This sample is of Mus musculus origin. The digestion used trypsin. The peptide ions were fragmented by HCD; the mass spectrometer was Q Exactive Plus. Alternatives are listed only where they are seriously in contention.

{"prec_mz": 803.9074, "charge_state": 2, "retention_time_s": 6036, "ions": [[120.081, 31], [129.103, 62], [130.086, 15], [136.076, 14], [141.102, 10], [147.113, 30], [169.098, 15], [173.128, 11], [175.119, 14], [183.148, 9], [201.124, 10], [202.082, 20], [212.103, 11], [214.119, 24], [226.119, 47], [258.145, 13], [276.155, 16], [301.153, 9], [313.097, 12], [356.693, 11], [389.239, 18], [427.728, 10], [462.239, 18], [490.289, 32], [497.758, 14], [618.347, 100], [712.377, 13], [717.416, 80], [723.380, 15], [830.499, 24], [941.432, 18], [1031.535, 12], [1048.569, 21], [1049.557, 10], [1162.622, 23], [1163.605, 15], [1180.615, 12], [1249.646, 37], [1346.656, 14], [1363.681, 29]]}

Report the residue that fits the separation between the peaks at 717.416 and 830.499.
The gap equals 113.083 and corresponds to leucine or isoleucine (L/I), which has a residue mass of 113.084.

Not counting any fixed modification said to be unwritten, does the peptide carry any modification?
Yes. Modification entry: dioxidation on W7.

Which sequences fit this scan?
GSVNSNW[+31.9898]IVGATLEK (0.90)

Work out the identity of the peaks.
147.113: y1
276.155: y2
389.239: y3
490.289: y4
618.347: y6
717.416: y7
830.499: y8
1048.569: y9
1162.622: y10
1249.646: y11
1363.681: y12
129.103: y1-H2O
130.086: y1-NH3
258.145: y2-H2O
1031.535: y9-NH3
1346.656: y12-NH3
226.119: b3-H2O
202.082: int NS
214.119: int VN
301.153: int SVN

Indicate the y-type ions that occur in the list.
y1, y2, y3, y4, y6, y7, y8, y9, y10, y11 and y12.

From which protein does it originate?
Mitochondrial import receptor subunit TOM40 homolog (Tomm40, Q9QYA2), residues 316 to 330.